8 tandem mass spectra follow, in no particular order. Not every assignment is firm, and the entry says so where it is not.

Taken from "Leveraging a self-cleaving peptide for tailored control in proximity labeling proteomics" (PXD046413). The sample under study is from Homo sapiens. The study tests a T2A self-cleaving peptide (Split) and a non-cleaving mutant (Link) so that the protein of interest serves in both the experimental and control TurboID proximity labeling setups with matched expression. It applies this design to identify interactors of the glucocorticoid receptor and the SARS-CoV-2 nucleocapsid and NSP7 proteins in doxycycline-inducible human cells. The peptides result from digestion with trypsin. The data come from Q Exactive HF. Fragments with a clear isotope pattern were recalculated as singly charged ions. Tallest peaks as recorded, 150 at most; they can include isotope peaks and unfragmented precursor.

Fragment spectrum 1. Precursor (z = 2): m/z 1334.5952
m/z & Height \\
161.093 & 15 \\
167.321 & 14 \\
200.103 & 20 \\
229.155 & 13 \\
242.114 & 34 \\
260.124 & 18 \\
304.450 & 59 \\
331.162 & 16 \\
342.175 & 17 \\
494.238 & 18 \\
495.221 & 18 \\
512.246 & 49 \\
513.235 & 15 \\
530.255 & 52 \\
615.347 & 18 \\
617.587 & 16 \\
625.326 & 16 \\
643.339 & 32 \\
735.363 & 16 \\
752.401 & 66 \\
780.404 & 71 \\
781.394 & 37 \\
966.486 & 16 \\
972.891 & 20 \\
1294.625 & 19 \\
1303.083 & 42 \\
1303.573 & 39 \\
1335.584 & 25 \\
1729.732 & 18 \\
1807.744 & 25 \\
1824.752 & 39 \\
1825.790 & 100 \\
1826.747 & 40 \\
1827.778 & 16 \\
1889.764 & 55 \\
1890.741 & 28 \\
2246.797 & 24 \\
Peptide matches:
#1 TSAAQAIHPGC[+71.0371]GFLSENMEFAELC[+71.0371] (prob. 0.60)
Explained peaks:
a2: 161.09
b3-H2O: 242.11
b3: 260.12
b4: 331.16
int(AAQA): 342.18
b6-H2O: 512.25
b6-NH3: 513.24
b6: 530.26
a7: 615.35
b7-H2O: 625.33
b7: 643.34
a8: 752.40
b8: 780.40

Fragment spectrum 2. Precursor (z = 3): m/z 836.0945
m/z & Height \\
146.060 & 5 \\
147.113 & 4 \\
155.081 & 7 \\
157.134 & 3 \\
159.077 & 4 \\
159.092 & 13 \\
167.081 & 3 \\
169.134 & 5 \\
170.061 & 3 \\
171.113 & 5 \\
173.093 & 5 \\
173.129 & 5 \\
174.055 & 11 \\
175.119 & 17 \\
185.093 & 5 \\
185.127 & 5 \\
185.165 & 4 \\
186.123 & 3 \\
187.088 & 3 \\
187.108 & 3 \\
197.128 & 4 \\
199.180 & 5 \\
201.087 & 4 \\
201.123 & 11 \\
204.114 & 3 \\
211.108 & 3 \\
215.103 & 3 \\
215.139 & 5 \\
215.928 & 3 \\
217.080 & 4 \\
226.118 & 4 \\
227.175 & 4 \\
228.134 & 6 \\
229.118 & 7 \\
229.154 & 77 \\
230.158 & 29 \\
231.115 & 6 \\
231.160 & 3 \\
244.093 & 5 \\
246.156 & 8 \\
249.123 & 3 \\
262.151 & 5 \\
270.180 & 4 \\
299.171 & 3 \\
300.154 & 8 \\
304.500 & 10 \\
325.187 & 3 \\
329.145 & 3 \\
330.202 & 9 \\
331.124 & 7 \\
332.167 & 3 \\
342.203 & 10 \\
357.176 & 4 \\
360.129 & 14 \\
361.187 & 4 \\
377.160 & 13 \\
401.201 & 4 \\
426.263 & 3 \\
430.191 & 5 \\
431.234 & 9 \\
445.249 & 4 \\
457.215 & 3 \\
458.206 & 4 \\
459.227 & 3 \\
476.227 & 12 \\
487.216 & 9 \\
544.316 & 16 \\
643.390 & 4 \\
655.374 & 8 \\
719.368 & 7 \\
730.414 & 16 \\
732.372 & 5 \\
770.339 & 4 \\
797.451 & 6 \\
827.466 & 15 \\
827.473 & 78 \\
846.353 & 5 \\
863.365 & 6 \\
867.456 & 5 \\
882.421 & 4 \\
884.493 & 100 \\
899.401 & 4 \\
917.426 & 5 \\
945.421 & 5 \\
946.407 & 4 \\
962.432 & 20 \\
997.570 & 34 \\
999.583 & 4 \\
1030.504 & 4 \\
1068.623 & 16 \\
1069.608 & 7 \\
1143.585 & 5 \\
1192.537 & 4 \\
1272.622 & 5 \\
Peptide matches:
#1 WW[Trp->Kynurenin]VADSNVFTEVAIGPSVLNAAR (prob. 0.50)
#2 W[Trp->Kynurenin]WVADSNVFTEVAIGPSVLNAAR (prob. 0.40)
Explained peaks under the best match:
int(GP): 155.08
int(AI-CO): 157.13
immonium W: 159.09
int(PS-H2O): 167.08
int(VA): 171.11
y1: 175.12
int(PS): 185.09
int(AI): 185.13
int(SV): 187.11
int(EV-CO): 201.12
int(EV-H2O): 211.11
int(LN): 228.13
int(EV): 229.12
y2: 246.16
int(FT): 249.12
int(LNA): 299.17
int(EVA): 300.15
int(W[Trp->Kynurenin]VA): 361.19
b2: 377.16
int(TEVA): 401.20
y4: 431.23
b3: 476.23
y5: 544.32
y6: 643.39
y7: 730.41
y8: 827.47
b7-NH3: 846.35
b7: 863.37
y9-NH3: 867.46
y9: 884.49
b8-NH3: 945.42
b8: 962.43
y10: 997.57
y11: 1068.62
b10-H2O: 1192.54

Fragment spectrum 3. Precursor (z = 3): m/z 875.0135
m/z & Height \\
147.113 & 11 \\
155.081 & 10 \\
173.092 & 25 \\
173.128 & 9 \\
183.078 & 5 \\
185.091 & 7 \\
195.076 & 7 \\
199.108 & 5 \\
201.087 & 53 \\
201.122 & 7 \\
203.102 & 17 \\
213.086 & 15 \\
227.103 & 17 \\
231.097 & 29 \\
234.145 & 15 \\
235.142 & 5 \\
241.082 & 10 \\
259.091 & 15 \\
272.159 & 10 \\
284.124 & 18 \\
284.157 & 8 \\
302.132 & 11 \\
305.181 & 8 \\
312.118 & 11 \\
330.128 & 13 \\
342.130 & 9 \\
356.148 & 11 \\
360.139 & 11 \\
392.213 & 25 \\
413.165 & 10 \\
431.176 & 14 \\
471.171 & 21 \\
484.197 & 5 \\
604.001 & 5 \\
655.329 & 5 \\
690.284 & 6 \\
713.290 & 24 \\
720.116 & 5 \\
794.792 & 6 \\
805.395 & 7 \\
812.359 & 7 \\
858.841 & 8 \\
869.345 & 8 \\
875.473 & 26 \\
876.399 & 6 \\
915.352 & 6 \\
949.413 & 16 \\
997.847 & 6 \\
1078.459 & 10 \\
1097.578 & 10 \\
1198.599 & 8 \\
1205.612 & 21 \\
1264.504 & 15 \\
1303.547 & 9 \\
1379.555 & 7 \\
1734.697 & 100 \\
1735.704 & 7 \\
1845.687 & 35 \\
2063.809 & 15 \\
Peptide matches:
#1 AETEEAEEPEEDGEEHVC[+119.0041]VSASK (prob. 0.40)
Explained peaks:
y1: 147.11
a2: 173.09
b2-H2O: 183.08
int(EP-CO): 199.11
b2: 201.09
int(ET-CO): 203.10
int(ET-H2O): 213.09
int(EP): 227.10
int(ET): 231.10
y2: 234.15
int(EE-H2O): 241.08
int(EE): 259.09
b3-H2O: 284.12
b3: 302.13
y3: 305.18
int(EEA-H2O): 312.12
int(EEA): 330.13
int(ETE-H2O): 342.13
int(ETE): 360.14
y4: 392.21
b4-H2O: 413.17
b4: 431.18
int(PEED): 471.17
y12 2+: 690.28
y6: 713.29
y7: 812.36
y15-H2O 2+: 858.84
p-NH3 3+: 869.35
y8: 949.41
y9: 1078.46
y11: 1264.50
y12: 1379.56
y15: 1734.70
y15 13C: 1735.70
y16-H2O: 1845.69
y18: 2063.81

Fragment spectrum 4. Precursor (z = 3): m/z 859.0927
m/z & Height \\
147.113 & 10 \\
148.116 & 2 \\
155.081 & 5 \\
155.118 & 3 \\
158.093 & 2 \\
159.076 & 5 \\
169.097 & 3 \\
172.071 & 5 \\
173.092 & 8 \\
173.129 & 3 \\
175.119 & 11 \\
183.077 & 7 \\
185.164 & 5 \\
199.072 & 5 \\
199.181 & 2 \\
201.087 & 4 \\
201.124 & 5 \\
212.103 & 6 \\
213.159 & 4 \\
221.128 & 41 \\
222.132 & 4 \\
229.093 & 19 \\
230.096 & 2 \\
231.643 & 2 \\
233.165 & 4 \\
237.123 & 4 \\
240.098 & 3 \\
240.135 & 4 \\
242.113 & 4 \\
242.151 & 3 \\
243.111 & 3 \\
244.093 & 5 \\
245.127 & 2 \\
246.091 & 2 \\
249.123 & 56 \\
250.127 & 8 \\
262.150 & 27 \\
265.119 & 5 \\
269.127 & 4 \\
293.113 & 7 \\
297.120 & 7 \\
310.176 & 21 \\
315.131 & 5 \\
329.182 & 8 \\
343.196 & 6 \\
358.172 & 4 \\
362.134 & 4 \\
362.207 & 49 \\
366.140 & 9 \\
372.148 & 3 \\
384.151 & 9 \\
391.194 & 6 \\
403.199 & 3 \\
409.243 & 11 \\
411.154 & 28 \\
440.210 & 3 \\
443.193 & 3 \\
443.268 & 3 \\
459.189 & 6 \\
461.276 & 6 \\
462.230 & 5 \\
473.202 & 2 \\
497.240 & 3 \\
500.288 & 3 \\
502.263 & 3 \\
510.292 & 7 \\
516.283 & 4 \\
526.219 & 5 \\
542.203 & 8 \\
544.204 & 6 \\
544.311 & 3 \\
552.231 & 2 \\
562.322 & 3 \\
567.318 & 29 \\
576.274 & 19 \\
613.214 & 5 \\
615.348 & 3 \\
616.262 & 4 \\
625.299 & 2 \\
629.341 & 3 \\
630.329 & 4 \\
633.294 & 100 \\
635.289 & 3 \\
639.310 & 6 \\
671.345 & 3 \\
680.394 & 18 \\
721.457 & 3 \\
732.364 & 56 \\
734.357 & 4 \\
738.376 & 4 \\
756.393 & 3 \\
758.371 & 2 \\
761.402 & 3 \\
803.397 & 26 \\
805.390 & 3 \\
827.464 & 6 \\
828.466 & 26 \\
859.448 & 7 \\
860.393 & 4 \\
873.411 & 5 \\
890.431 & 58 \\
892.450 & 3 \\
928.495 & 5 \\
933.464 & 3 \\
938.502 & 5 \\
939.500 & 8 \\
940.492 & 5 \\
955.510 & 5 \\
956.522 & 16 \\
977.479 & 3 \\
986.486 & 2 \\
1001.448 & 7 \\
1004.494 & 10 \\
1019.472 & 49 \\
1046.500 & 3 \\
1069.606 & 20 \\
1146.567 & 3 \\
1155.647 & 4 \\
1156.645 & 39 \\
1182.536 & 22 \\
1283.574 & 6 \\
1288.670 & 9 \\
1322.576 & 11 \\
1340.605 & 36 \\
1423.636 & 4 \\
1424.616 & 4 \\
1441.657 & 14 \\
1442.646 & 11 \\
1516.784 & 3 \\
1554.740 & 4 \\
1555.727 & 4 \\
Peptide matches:
#1 TVQC[+71.0371]LSREAGGN[+0.9840]MSIQFLGTVYK with an M+1 precursor (prob. 0.50)
#2 TVQC[+71.0371]LSREAGGNMSIQ[+0.9840]FLGTVYK with an M+1 precursor (prob. 0.40)
Explained peaks under the best match:
y1: 147.11
y1 13C: 148.12
a2: 173.13
b2: 201.12
y2: 310.18
b3: 329.18
y3: 409.24
y4: 510.29
y5: 567.32
y6: 680.39
y14 2+: 758.37
y7: 827.46
y7 13C: 828.47
y8-NH3: 938.50
y8-NH3 13C: 939.50
y8: 955.51
b18 2+: 1004.49
y10: 1155.65
y10 13C: 1156.65

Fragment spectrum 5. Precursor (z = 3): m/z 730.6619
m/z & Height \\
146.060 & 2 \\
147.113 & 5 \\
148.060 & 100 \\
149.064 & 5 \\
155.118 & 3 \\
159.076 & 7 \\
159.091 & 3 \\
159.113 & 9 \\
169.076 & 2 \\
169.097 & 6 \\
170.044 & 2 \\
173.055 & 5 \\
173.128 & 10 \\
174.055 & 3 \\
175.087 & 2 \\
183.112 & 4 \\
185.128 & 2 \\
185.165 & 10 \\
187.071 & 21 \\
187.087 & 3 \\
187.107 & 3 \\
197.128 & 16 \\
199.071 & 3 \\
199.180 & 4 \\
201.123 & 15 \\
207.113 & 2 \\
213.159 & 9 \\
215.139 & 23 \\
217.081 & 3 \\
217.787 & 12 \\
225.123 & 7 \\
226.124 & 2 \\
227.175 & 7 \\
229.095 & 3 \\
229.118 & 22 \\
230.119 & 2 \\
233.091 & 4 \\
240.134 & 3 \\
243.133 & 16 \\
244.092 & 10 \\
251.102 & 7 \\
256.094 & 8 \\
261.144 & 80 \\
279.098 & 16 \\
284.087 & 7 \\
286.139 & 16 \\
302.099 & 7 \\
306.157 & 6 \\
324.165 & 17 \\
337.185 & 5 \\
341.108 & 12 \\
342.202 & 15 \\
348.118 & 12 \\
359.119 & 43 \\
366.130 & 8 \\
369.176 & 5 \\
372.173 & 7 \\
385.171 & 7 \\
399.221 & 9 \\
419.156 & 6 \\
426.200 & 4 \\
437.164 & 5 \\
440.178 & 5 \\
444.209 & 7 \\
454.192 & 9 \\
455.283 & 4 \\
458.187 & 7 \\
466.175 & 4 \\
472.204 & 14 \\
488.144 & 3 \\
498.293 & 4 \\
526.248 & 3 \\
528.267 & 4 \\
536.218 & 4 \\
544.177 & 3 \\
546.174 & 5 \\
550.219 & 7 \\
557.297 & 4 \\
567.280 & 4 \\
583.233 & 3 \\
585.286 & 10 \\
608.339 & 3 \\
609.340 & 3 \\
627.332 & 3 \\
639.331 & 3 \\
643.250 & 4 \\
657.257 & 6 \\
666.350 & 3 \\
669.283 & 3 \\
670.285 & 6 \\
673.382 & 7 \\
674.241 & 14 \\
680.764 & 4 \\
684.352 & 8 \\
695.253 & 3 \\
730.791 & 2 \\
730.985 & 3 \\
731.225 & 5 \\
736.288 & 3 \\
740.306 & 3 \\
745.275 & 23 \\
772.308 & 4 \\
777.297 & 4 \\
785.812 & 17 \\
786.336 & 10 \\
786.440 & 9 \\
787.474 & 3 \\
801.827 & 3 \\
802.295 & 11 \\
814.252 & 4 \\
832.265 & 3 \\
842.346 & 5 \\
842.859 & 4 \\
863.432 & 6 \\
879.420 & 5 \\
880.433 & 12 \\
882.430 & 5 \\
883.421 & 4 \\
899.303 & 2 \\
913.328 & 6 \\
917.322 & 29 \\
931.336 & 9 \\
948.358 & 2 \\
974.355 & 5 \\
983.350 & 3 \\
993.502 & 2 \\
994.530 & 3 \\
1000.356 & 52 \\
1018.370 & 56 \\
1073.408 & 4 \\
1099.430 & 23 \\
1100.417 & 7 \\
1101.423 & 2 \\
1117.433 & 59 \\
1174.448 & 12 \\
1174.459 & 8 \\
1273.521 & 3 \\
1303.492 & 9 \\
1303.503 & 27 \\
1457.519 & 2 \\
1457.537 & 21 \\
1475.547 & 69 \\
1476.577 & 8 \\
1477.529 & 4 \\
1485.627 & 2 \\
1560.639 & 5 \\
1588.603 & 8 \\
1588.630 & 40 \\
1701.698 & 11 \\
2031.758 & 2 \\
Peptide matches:
#1 SVHC[+119.0041]QAGDTVGEGDLLVELE (prob. 0.40)
Explained peaks:
y1: 148.06
y1 13C: 149.06
int(GE-CO): 159.08
a2: 159.11
b2-H2O: 169.10
int(GD): 173.06
int(TV-CO): 173.13
int(TV-H2O): 183.11
int(LV-CO): 185.17
int(GE): 187.07
b2: 187.11
int(DT-H2O): 199.07
int(LL-CO): 199.18
int(TV): 201.12
int(LV): 213.16
int(DT): 217.08
int(LL): 227.18
int(DL): 229.12
int(DL) 13C: 230.12
y2-H2O: 243.13
int(AGD): 244.09
y2: 261.14
int(EGD-H2O): 284.09
int(VGE): 286.14
int(EGD): 302.10
b3-H2O: 306.16
b3: 324.17
int(DLL): 342.20
int(GEGD): 359.12
y3-H2O: 372.17
int(GDLL): 399.22
int(LLVE): 455.28
b4: 546.17
b10-H2O 2+: 550.22
b12-H2O 2+: 643.25
b5: 674.24
b13 2+: 680.76
b6: 745.28
b15-H2O 2+: 785.81
b7: 802.30
b8-H2O: 899.30
b8: 917.32
b9-H2O: 1000.36
b9: 1018.37
b10-H2O: 1099.43
b10-NH3: 1100.42
b10-NH3 13C: 1101.42
b10: 1117.43
b11: 1174.46
b12: 1303.50
b14-H2O: 1457.54
b14: 1475.55
a15: 1560.64
b15: 1588.63

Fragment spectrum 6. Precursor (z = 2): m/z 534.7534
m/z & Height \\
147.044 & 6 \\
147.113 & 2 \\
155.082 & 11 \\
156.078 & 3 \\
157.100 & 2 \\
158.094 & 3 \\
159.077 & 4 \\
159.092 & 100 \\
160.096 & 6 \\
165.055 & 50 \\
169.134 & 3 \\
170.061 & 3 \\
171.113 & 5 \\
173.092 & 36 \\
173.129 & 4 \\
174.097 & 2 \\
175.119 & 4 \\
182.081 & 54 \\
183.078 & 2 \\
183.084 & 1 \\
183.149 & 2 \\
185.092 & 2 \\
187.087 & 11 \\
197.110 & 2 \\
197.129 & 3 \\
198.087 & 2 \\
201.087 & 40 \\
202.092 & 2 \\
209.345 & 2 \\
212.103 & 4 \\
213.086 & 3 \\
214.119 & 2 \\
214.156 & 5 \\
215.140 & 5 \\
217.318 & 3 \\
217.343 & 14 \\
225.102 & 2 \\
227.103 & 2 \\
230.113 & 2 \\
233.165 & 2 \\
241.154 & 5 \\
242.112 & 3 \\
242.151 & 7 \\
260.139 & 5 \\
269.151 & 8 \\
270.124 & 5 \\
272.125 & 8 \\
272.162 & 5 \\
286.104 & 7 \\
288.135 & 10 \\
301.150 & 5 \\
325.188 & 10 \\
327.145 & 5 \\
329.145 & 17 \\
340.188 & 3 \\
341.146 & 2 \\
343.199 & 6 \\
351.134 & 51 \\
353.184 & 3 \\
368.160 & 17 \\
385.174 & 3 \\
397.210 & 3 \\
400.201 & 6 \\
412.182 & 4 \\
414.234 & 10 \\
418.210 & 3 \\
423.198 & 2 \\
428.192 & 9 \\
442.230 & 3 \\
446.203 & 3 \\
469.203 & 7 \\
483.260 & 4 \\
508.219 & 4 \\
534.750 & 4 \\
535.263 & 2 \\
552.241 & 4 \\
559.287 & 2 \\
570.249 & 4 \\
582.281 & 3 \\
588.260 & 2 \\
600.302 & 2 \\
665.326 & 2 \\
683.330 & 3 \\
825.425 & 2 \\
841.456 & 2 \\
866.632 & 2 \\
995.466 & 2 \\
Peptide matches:
#1 AAALDGDPGAGPG (prob. 0.75)
Explained peaks:
y2-H2O: 155.08
y2: 173.09
y2 13C: 174.10
y3-H2O: 212.10
b3: 214.12
y3: 230.11
y4: 301.15
a5: 414.23
b5: 442.23
p 2+: 534.75
y7-H2O: 552.24
y7: 570.25

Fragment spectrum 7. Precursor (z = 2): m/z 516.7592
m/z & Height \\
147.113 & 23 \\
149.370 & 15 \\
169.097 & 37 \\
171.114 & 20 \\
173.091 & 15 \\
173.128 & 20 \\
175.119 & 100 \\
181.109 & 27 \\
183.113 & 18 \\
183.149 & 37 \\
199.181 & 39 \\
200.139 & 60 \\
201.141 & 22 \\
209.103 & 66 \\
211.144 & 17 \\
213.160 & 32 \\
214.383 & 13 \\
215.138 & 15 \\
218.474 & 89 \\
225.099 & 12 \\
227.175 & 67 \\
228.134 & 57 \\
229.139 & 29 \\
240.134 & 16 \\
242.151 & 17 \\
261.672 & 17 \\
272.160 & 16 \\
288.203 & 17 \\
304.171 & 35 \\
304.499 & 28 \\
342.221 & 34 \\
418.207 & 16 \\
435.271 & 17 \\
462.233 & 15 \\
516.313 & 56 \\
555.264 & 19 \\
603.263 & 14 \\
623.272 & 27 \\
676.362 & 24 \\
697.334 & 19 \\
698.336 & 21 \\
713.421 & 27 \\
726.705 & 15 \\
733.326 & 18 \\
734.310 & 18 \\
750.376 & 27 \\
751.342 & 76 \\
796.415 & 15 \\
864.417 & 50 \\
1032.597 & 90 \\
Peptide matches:
#1 APIQW[Trp->Kynurenin]EER (prob. 0.85)
Modifications: oxidation to kynurenine on W5
Formula: C45H69N13O15
Theoretical neutral mass: 1031.5036 Da
Explained intensity: 21%
Bond coverage: 4 of 7
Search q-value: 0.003
Explained peaks:
b2: 169.10
y1: 175.12
y4: 623.27
y5-H2O: 733.33
y5-NH3: 734.31
y5: 751.34
y6: 864.42

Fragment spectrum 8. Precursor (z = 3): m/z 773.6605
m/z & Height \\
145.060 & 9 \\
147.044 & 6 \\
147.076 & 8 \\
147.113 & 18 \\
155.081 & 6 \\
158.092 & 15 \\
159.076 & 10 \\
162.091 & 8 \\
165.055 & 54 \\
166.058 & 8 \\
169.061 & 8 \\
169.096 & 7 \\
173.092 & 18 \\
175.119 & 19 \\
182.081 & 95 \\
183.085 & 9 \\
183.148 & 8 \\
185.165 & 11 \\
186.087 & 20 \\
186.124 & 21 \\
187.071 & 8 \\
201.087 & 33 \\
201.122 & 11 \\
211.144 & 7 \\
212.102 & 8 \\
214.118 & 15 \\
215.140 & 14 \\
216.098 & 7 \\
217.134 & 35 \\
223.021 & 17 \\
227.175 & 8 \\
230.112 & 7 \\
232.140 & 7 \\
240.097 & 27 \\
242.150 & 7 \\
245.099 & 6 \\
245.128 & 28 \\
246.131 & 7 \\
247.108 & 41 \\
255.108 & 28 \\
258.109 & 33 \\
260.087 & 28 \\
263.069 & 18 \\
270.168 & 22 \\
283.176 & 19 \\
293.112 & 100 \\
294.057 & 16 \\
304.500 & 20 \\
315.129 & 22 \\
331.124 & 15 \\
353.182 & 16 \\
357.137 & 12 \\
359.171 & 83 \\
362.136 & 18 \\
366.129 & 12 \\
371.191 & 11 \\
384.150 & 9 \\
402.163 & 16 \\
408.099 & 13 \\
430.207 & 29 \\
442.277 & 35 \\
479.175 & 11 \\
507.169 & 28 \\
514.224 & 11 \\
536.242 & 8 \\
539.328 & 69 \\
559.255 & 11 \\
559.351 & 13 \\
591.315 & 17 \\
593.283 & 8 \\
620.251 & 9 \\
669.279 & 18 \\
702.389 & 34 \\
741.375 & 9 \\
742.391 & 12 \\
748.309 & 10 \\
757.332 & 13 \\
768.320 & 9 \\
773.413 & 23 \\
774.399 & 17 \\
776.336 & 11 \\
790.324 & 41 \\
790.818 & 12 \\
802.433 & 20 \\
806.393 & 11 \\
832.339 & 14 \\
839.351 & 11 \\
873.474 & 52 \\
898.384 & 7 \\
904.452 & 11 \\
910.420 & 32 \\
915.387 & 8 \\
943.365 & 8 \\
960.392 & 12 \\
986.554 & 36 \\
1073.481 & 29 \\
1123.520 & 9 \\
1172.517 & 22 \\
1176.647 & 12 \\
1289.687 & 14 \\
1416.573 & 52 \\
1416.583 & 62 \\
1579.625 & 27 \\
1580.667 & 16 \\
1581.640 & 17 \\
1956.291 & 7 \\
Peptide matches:
#1 AC[+119.0041]NVLQSSHLEDYPFNAEY (prob. 0.40)
Explained peaks:
y1: 182.08
y1 13C: 183.09
y2-H2O: 293.11
b2: 294.06
int(NAE): 315.13
int(PFN): 359.17
b3: 408.10
int(PFNA): 430.21
y4-NH3: 479.18
b4: 507.17
b5: 620.25
b6: 748.31
b13 2+: 790.32
y15-NH3 2+: 898.38
b10: 1172.52
b12: 1416.58